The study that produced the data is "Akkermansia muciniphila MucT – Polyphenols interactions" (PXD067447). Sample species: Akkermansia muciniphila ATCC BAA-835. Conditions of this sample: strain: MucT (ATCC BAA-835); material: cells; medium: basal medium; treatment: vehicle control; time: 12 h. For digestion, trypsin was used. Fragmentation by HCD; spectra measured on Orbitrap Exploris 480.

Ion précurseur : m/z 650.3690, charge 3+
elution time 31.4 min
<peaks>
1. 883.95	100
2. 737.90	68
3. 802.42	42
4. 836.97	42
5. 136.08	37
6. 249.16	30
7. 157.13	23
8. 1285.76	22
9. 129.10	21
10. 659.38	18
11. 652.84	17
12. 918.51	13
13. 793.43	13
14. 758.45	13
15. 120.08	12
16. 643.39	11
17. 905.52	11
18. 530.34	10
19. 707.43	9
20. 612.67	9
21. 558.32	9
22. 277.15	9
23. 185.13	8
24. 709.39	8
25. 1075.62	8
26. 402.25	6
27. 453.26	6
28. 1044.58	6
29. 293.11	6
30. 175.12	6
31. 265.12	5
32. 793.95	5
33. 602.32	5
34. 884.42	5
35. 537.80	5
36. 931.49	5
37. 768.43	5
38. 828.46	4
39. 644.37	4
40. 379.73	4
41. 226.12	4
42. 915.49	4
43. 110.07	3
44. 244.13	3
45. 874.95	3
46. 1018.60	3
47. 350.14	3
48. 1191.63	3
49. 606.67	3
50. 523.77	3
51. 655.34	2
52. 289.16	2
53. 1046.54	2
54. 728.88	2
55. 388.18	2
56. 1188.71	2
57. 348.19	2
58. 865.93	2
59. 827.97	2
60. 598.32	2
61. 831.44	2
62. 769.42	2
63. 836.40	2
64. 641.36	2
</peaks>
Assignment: LYSGDKPLGLFVEKLNR
Estimated confidence: very strong
Formula: C90H145N23O25 | Calculated monoisotopic mass: 1948.0782 Da | Precursor error: +3.6 ppm | Cleavages seen: 14 of 16 | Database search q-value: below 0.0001 | Measured neutral mass: 1948.085 Da | Order not shown by the fragments: S3-D5
Identified fragments: 175.12 = y1; 289.16 = y2; 402.25 = y3; 530.34 = y4; 659.38 = y5; 758.45 = y6; 379.73 = y6++; 905.52 = y7; 453.26 = y7++; 1018.60 = y8; 1075.62 = y9; 1188.71 = y10; 1285.76 = y11; 643.39 = y11++; 707.43 = y12++; 836.97 = y15++; 558.32 = y15+++; 918.51 = y16++; 612.67 = y16+++; 277.15 = b2; 931.49 = b9; 1044.58 = b10; 1191.63 = b11; 827.97 = y15-H2O++; 828.46 = y15-NH3++; 249.16 = a2; 644.37 = parent-H2O+++; 244.13 = DK internal; 388.18 = SGDK internal; 120.08 = Imm-F; 136.08 = Imm-Y